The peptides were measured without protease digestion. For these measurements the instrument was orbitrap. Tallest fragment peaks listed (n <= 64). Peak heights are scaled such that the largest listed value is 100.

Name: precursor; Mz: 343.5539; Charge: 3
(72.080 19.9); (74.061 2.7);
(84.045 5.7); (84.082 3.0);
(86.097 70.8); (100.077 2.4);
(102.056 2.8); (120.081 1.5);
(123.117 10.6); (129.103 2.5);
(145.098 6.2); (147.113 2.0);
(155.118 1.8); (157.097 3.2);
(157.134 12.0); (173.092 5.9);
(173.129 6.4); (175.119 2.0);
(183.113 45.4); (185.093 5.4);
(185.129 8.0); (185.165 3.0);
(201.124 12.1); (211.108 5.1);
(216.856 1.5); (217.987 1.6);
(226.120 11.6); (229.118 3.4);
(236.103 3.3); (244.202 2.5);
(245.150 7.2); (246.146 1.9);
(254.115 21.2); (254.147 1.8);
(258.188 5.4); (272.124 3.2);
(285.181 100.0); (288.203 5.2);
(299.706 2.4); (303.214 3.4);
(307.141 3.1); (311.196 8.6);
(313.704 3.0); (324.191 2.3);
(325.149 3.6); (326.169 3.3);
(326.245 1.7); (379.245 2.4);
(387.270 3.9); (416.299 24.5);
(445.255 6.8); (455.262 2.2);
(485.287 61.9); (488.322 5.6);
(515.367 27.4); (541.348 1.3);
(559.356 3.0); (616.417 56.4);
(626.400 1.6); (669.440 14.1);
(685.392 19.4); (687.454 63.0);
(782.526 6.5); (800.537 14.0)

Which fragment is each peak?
{"y1": 147.11, "y1^2": 74.06, "y2": 303.21, "y3": 416.30, "y4": 515.37, "y4^2": 258.19, "y5": 616.42, "y6": 687.45, "y7": 800.54, "b2": 229.12, "y1-H2O": 129.10, "y5-H2O^2": 299.71, "y6-H2O": 669.44, "y7-H2O": 782.53, "b2-H2O": 211.11, "b3-H2O": 324.19, "a1": 102.06, "a2": 201.12, "int(AT-CO)": 145.10, "int(IA-CO)": 157.13, "int(AT)": 173.09, "int(IA)": 185.13, "imm. V": 72.08, "imm. E-H2O": 84.05, "imm. K-NH3": 84.08, "imm. L/I": 86.10}

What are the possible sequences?
EVIATVIRK
Est. probability: 0.99
Alternatives: none found

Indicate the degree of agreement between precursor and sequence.
The error is +0.9 ppm, given a calculated m/z of 343.5536.

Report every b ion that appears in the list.
b2.

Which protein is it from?
Proteasome activator complex subunit 4 (PSME4, Q14997), residues 866 to 874.

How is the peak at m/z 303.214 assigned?
What appears at m/z 303.214 is y2, namely the last 2 residues (RK), charge 1+.